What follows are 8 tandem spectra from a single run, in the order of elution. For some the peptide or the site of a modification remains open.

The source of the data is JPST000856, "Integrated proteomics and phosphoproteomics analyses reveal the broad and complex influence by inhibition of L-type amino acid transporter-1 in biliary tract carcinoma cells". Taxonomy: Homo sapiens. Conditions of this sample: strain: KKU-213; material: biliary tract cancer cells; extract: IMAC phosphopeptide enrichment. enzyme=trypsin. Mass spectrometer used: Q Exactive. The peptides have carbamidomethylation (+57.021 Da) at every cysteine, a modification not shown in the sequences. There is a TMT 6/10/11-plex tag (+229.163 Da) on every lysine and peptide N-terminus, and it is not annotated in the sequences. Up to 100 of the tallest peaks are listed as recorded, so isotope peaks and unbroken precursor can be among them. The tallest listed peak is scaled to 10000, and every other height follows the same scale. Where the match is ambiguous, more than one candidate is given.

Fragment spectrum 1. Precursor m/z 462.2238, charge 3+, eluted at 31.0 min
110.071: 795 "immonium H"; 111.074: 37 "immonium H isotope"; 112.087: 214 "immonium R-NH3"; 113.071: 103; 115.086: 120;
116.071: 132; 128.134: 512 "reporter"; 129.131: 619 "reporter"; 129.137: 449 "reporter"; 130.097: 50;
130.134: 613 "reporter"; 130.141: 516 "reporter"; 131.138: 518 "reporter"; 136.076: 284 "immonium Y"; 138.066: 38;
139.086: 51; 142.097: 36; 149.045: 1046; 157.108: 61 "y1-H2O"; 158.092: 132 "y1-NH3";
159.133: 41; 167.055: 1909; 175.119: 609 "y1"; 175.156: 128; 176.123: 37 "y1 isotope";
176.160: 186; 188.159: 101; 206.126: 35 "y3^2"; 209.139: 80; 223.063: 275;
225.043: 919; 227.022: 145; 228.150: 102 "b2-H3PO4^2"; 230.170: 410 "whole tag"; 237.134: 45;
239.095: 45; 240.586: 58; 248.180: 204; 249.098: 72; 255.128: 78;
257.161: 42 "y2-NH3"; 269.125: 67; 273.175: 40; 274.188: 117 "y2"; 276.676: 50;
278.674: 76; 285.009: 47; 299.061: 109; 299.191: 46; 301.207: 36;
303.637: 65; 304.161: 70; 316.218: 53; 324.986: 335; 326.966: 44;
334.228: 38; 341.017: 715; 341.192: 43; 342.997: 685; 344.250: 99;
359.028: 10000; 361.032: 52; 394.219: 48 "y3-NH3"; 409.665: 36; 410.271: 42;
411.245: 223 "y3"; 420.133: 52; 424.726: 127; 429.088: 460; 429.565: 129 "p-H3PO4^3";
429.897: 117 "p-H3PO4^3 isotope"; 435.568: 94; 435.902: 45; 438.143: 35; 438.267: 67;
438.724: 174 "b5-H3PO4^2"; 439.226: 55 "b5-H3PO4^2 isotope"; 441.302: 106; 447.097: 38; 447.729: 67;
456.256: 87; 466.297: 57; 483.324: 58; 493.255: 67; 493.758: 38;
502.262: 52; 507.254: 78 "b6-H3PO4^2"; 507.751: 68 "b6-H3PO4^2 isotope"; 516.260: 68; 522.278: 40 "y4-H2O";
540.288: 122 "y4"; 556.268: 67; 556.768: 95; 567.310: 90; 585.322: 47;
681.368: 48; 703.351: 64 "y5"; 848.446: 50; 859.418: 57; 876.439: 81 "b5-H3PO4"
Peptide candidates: {"S[+79.9663]REYEHVR": "favoured", "SREY[+79.9663]EHVR": "outside chance"}
Protein match: Serine/threonine-protein kinase 10 (STK10, O94804)
Location: 20-27

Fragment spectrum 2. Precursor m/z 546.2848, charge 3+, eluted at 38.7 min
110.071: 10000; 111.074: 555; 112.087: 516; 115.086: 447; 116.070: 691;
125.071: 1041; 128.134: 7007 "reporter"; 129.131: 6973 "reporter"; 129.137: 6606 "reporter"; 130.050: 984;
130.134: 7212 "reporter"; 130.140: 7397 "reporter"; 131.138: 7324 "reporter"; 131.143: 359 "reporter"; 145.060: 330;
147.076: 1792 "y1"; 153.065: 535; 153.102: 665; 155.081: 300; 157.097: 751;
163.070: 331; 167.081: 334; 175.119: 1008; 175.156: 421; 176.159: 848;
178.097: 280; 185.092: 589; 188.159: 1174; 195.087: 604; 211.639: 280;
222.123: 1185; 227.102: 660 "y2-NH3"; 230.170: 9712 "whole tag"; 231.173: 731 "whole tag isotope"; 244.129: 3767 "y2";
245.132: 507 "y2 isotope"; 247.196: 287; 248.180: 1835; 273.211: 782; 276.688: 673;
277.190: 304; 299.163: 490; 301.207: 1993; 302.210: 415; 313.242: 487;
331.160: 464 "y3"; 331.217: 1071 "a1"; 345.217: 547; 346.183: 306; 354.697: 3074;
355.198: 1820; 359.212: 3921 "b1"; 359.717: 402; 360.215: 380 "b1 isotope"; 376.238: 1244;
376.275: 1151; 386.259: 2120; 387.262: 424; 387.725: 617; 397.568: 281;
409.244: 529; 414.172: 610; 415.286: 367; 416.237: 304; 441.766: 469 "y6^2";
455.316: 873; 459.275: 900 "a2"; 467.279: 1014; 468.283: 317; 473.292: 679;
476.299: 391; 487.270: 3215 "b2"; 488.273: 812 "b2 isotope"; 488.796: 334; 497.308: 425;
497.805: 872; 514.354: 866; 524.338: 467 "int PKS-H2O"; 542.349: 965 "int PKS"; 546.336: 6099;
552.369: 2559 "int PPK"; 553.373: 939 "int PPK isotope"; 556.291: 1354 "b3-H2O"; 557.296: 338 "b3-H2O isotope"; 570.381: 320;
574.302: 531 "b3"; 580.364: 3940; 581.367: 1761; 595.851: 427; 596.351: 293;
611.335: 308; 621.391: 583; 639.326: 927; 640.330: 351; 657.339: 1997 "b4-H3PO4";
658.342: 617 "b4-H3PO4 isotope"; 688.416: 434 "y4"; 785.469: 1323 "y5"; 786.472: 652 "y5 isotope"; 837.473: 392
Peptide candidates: {"EQST[+79.9663]PPKSPQ": "probable", "EQS[+79.9663]TPPKSPQ": "outside chance"}
Precursor mass error: +3.1 ppm
Bond coverage: 9 of 9
Protein match: La-related protein 4B (LARP4B, Q92615)
Location: 729-738

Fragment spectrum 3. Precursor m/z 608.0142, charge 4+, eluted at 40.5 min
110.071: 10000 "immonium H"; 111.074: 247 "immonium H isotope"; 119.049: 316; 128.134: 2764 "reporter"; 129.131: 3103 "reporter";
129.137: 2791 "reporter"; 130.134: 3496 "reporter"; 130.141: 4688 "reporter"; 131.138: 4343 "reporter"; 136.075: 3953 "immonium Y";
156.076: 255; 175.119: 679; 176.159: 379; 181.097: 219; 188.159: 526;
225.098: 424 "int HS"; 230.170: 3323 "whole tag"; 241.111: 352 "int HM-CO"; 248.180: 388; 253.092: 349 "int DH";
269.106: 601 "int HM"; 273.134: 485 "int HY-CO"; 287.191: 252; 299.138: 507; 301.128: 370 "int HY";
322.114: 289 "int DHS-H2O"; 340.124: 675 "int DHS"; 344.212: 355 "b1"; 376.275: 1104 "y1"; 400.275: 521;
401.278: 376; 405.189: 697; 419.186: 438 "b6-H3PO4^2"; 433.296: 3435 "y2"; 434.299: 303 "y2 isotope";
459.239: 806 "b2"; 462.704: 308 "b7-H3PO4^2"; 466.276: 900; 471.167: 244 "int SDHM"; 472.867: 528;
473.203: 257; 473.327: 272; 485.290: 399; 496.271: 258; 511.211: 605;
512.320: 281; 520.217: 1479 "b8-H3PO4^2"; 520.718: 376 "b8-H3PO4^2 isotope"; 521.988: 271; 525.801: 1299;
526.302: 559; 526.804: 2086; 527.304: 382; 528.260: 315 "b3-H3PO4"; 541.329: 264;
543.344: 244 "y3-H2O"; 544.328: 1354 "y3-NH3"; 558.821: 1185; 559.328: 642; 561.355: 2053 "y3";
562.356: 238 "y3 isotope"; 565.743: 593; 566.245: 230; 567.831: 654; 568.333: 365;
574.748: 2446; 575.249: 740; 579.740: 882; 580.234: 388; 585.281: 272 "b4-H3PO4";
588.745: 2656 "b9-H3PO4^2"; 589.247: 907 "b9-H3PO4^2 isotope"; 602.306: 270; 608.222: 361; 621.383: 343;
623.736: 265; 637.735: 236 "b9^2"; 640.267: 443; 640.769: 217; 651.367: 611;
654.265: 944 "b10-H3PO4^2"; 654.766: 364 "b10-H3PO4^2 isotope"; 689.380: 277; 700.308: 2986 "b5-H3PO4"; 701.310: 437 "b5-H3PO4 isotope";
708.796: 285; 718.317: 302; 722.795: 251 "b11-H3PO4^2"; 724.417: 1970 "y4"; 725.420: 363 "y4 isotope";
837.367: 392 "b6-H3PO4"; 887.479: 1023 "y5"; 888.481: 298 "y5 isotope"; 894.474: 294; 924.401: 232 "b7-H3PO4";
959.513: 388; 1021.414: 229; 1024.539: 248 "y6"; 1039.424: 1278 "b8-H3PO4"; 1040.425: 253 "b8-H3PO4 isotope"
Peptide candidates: {"NDS[+79.9663]GDHSDHMHYYQGK": "secure"}
Precursor mass error: -1.3 ppm
Bond coverage: 9 of 15
Protein match: RNA-binding protein 6 (RBM6, P78332)
Location: 744-759

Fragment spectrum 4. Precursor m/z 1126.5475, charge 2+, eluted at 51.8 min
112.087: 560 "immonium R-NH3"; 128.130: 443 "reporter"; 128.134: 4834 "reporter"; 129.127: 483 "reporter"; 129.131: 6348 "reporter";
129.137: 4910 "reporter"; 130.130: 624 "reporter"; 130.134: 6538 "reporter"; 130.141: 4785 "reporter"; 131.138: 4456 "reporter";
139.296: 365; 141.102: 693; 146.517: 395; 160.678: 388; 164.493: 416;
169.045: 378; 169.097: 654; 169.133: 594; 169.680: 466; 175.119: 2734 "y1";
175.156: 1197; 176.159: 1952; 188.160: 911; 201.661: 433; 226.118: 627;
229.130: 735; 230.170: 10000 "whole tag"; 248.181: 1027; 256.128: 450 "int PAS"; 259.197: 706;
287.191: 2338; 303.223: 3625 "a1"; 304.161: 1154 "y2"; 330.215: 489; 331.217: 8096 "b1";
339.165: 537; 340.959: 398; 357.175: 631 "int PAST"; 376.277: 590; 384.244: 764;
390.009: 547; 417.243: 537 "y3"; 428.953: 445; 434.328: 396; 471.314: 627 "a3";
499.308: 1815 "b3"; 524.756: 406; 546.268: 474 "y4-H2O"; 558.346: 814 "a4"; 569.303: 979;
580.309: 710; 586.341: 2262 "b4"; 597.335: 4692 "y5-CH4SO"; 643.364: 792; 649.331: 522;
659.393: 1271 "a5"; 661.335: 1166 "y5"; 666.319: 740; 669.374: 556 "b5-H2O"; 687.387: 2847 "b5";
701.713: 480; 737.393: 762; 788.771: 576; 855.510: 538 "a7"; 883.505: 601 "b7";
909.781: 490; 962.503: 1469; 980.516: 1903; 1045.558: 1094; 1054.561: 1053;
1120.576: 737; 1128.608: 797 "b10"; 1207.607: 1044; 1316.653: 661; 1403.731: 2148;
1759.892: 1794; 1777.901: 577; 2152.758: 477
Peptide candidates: {"TPASTPVSGTPQAS[+79.9663]PM[+15.9949]IER": "probable"}
Precursor mass error: +2.0 ppm
Bond coverage: 10 of 18
Protein match: BAR/IMD domain-containing adapter protein 2-like 1 (BAIAP2L1, Q9UHR4)
Location: 248-266

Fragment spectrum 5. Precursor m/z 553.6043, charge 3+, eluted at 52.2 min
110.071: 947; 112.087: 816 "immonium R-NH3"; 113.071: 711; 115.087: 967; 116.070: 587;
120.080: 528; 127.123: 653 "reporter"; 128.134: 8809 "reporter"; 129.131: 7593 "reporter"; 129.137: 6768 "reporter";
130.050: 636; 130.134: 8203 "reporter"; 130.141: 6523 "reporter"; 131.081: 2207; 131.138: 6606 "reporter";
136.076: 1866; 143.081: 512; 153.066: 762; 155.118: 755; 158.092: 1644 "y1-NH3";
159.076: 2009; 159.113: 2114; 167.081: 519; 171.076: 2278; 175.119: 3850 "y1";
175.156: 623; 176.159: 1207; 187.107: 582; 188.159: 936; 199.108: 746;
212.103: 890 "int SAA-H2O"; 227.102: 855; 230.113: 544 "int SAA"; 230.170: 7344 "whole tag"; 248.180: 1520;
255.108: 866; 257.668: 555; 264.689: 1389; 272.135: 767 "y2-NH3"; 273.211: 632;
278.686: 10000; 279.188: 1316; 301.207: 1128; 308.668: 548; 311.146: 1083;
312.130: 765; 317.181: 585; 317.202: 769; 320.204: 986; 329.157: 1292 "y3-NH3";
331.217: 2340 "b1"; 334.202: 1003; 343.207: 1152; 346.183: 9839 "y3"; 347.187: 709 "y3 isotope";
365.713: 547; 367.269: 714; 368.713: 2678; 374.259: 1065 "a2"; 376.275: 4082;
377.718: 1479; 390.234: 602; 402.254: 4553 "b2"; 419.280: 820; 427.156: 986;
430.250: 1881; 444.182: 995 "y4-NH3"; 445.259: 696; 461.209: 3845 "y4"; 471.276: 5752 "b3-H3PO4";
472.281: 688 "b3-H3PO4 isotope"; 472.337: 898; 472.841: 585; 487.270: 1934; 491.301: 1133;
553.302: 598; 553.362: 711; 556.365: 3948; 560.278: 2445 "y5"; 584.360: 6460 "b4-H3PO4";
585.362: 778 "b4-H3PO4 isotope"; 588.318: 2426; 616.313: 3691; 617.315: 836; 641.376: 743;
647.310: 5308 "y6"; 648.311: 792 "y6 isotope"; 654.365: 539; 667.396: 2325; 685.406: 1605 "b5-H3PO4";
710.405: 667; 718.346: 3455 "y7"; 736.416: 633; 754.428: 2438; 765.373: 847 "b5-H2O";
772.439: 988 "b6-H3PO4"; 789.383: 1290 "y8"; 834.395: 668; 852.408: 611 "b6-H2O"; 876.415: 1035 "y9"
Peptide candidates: {"TAS[+79.9663]LTSAASVDGNR": "secure"}
Precursor mass error: +2.1 ppm
Bond coverage: 10 of 13
Protein match: Protein NDRG2 (NDRG2, Q9UN36)
Location: 330-343

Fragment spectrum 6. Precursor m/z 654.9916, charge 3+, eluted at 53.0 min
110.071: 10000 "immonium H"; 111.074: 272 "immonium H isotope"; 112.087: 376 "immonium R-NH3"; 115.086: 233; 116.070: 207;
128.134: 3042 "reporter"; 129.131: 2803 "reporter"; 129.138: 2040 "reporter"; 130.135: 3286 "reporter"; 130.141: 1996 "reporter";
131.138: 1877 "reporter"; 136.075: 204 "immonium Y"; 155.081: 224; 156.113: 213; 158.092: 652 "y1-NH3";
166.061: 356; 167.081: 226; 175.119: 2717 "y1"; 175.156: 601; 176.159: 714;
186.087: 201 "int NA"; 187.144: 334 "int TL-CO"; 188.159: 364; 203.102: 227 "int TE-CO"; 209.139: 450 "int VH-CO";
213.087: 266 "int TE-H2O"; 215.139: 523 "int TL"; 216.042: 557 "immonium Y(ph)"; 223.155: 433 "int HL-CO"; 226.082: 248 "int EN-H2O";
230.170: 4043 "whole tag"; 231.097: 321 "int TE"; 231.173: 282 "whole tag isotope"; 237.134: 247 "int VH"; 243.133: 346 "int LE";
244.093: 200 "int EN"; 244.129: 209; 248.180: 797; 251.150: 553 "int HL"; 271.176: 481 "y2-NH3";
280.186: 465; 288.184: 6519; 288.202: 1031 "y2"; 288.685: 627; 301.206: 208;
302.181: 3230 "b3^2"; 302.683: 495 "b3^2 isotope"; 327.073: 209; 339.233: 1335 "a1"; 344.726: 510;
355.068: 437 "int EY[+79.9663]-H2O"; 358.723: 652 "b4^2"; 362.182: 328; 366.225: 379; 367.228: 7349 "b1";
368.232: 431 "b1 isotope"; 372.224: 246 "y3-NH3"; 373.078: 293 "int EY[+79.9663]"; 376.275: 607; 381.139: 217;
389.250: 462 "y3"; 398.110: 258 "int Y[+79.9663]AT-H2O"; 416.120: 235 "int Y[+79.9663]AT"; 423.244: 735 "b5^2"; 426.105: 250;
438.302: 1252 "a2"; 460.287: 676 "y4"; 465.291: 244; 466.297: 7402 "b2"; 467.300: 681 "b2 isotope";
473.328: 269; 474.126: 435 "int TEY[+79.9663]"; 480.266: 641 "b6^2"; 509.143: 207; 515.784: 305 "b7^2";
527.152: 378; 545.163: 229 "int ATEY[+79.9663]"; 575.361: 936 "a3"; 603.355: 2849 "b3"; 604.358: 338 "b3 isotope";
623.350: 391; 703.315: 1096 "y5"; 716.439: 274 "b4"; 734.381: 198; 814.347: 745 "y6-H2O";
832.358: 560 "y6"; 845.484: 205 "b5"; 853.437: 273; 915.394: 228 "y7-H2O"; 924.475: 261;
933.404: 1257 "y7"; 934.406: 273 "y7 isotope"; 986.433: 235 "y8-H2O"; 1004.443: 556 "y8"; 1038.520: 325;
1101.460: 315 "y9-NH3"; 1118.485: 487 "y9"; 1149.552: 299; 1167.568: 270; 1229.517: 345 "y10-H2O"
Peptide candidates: {"HVHLENATEY[+79.9663]ATLR": "secure"}
Precursor mass error: -1.7 ppm
Bond coverage: 13 of 13
Protein match: Uncharacterized protein C11orf52 (C11orf52, Q96A22)
Location: 94-107

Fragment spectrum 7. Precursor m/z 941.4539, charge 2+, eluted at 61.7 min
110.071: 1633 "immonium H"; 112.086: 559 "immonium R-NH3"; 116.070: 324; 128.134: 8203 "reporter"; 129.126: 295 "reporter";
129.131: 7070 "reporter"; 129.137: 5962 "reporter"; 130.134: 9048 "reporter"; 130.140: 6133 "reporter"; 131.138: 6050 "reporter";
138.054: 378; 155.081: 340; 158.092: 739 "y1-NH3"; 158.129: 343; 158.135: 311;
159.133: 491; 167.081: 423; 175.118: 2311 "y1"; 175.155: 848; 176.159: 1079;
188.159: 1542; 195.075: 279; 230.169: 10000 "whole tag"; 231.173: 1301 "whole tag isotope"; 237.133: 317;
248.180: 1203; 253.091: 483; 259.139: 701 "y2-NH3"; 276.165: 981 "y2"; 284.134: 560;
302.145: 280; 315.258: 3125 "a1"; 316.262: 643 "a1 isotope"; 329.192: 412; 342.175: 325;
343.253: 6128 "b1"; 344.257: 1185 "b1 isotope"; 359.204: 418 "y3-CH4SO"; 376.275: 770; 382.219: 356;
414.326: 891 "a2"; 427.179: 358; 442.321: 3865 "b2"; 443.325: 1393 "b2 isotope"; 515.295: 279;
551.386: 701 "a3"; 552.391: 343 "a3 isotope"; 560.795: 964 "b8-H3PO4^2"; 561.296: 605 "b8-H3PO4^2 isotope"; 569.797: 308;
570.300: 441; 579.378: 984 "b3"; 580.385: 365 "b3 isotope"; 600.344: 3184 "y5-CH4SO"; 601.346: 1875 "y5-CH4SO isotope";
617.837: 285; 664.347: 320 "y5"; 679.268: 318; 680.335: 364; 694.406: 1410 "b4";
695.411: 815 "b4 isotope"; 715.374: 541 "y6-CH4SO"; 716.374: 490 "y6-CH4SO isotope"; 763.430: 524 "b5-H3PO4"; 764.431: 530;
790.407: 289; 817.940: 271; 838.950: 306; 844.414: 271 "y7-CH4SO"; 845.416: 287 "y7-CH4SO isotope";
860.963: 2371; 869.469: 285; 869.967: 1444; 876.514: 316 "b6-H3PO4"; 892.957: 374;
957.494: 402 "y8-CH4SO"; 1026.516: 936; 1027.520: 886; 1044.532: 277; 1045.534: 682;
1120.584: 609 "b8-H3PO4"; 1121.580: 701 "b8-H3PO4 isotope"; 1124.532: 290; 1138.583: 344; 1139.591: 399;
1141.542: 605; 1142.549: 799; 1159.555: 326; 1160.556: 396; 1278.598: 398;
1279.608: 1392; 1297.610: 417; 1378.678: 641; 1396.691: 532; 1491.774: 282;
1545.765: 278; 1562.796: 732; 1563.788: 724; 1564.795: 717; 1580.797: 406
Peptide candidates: {"LVHDS[+79.9663]LEDLQM[+15.9949]TR": "secure"}
Precursor mass error: +1.4 ppm
Bond coverage: 7 of 12
Protein match: Polyamine-transporting ATPase 13A3 (ATP13A3, Q9H7F0)
Location: 813-825

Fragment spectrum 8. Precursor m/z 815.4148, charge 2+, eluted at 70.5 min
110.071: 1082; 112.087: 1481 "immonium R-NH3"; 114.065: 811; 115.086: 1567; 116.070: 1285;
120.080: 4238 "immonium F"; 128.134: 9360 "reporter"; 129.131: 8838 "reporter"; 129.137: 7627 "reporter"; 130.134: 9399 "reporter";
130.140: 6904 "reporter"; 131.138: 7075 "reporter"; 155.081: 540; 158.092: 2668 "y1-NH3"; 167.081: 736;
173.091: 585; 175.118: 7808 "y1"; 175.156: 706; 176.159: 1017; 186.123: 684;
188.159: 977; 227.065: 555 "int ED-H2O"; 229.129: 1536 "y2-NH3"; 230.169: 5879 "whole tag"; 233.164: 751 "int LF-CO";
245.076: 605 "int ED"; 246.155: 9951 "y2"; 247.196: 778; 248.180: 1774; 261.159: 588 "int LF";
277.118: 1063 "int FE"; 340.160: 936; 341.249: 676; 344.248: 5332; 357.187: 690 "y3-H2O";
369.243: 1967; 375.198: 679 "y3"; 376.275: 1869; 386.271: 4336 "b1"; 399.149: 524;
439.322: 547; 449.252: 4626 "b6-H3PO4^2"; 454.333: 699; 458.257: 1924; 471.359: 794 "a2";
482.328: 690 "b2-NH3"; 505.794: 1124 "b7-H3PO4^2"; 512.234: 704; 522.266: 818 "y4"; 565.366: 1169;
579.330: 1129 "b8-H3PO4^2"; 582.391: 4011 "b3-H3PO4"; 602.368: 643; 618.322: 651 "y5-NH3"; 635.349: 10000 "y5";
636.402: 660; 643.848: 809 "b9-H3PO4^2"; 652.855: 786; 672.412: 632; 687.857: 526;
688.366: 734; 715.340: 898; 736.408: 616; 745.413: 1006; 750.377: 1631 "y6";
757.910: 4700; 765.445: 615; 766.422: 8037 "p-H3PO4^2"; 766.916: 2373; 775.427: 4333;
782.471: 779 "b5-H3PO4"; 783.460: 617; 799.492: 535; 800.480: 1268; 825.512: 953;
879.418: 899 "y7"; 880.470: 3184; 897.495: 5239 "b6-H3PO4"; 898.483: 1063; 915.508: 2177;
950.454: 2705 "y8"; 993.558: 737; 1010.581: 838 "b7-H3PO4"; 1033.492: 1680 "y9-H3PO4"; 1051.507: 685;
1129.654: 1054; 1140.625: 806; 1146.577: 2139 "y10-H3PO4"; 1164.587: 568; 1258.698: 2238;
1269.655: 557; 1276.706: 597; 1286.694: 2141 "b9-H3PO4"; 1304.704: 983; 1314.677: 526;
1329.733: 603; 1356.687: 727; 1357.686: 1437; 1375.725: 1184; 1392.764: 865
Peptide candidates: {"RLT[+79.9663]AEDLFEAR": "secure"}
Precursor mass error: +1.5 ppm
Bond coverage: 9 of 10
Protein match: Plectin (PLEC, Q15149)
Location: 3783-3793